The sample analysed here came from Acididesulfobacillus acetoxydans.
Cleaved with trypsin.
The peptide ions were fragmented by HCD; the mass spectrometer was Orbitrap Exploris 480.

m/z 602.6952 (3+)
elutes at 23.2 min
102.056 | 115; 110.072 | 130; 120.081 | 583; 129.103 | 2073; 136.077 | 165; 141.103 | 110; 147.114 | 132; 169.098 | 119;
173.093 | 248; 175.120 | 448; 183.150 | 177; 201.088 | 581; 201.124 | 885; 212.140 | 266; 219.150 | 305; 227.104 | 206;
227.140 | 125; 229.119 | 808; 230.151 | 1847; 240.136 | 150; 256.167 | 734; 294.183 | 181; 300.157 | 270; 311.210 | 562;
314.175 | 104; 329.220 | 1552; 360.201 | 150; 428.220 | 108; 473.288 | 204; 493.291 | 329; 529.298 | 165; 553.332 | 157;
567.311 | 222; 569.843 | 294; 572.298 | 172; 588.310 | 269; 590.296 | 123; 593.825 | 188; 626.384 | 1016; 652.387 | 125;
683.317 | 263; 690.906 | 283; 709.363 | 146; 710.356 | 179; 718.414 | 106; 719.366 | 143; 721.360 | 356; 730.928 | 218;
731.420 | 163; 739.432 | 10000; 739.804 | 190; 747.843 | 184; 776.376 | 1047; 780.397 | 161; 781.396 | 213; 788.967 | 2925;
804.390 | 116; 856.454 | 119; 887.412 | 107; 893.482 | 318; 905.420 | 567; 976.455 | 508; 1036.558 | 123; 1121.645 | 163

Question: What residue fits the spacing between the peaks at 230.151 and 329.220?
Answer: Taking the difference yields 99.069, in agreement with valine (V), residue mass 99.068.

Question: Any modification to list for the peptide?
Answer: None.

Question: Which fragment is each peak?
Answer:
y1 +R	175.120
y4 +QVA	473.288
y10²⁺	569.843
y11²⁺ +L	626.384
y12²⁺ +E	690.906
y13²⁺ +P	739.432
y13³⁺	493.291
y14²⁺ +V	788.967
b2 +TK	230.151
b3 +V	329.220
y10-NH3	1121.645
b2-H2O	212.140
b3-H2O	311.210
int PE	227.104
E immonium	102.056

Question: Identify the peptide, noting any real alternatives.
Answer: TKVPELPERLAVQVAR (confidence 0.99)
Probable co-eluting peptide: DLAEGMDLANR (2+), giving b2 229.119, b3 300.157, y3 360.201, y5 588.310, y7 776.376, y8 905.420, y9 976.455